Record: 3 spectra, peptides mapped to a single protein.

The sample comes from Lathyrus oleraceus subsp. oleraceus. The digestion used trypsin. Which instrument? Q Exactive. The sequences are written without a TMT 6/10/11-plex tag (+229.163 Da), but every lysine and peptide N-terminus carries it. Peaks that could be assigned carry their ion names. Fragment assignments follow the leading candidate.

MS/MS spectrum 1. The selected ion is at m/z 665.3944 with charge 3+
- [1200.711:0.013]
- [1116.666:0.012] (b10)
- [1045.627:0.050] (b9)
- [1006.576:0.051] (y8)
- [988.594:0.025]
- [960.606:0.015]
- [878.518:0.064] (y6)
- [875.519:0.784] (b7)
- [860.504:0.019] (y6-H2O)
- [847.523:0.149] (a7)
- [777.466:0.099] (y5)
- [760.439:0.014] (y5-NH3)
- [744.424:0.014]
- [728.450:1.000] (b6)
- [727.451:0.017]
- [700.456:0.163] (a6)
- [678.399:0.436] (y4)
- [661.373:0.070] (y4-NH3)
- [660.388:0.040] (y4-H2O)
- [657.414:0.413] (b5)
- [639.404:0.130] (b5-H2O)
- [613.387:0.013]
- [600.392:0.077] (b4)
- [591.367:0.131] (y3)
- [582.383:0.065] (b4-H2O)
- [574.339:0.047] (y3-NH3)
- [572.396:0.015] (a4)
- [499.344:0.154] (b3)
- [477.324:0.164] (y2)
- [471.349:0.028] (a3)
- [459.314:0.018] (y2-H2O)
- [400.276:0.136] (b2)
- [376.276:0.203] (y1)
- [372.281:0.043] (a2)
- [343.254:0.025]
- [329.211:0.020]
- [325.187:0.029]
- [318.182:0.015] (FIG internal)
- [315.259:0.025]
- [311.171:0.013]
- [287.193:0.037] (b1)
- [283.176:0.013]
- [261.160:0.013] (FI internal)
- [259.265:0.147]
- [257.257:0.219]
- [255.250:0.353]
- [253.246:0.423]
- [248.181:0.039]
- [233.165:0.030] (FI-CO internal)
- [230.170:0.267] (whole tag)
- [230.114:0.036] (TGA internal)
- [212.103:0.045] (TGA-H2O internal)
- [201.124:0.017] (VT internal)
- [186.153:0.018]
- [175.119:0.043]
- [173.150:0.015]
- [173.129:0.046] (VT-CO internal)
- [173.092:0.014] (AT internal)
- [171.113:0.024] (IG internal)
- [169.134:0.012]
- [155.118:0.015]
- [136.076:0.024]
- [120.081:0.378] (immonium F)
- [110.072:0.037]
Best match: GIVTGAFIGATVSNTK (almost certain, 99%)

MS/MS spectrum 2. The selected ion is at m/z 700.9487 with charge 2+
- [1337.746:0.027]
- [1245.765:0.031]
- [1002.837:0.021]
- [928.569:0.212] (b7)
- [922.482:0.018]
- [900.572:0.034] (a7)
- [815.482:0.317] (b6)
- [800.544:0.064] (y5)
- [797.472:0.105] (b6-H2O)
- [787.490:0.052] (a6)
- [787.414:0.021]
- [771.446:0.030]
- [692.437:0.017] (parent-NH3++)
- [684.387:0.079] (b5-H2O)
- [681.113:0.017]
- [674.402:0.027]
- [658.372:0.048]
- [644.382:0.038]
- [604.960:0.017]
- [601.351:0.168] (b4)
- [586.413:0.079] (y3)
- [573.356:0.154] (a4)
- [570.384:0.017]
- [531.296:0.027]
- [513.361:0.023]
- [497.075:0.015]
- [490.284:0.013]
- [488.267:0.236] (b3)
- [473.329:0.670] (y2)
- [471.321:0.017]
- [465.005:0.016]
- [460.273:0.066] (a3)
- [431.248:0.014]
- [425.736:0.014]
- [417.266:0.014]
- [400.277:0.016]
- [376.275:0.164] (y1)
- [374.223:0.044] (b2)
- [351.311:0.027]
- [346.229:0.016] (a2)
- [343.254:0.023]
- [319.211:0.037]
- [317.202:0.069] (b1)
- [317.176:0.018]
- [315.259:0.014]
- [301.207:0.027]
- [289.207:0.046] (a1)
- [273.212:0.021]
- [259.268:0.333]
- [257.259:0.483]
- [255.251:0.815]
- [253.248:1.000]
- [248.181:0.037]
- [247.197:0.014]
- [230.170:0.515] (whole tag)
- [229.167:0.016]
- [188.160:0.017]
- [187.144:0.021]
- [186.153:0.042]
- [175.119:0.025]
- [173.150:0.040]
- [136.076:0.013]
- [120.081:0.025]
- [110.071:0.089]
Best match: SGNITLLPK (almost certain, 99%)

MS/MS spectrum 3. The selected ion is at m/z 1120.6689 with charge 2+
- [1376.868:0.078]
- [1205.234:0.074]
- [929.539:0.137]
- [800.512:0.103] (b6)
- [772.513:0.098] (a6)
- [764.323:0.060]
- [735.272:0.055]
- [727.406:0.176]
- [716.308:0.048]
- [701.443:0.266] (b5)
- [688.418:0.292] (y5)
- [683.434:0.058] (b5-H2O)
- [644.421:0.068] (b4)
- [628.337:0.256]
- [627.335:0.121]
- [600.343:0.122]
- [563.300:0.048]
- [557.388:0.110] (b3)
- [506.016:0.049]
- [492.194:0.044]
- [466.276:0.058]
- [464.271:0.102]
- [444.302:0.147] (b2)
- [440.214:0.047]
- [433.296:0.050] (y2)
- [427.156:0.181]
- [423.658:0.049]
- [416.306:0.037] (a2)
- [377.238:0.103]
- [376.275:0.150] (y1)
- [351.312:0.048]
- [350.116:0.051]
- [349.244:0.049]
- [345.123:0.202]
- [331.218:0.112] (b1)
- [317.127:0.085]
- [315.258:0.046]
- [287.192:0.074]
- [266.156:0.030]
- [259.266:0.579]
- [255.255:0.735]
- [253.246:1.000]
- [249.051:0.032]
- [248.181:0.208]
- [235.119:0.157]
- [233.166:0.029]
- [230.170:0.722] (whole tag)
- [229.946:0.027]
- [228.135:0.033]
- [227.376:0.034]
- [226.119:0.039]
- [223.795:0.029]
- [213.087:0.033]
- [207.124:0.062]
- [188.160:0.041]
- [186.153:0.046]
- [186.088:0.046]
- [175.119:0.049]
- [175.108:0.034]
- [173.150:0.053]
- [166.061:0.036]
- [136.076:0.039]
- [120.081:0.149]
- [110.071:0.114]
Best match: TILSGVPDNIVLTPGTGK (almost certain, 99%)

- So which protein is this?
  galactinol--sucrose galactosyltransferase (KIW84_062841, A0A9D5A611, Pisum sativum).

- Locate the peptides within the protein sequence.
  TILSGVPDNIVLTPGTGK (51-68), GIVTGAFIGATVSNTK (69-84), SGNITLLPK (650-658).

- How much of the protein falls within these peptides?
  Sequence coverage: 43/776 residues, 6%.